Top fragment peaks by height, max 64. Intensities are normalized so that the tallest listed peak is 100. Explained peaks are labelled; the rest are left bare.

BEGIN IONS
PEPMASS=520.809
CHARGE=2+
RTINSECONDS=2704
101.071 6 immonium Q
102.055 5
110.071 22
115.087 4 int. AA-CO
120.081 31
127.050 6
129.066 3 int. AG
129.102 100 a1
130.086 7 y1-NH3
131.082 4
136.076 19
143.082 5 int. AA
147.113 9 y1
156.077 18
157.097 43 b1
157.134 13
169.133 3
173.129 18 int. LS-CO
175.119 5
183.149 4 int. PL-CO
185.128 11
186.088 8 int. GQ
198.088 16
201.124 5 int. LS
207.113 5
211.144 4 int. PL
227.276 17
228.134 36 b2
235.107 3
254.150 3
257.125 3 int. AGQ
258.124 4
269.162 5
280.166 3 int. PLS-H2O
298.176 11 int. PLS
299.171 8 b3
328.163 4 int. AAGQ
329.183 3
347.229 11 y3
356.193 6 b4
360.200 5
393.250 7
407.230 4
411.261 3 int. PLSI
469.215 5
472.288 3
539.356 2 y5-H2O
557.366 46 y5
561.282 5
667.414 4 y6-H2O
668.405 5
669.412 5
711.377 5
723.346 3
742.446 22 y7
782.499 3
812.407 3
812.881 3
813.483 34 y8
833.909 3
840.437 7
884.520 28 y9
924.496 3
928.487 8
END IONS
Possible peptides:
  [Carbamyl]-IAAGQPLSIK (90%)
Molecular formula: C46H81N13O14
Intensity explained: 62%
Backbone bonds with an ion: 7 of 9
Measured neutral mass: 1039.603 Da

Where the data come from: Protease for the digest: trypsin. Spectra were acquired by HCD fragmentation.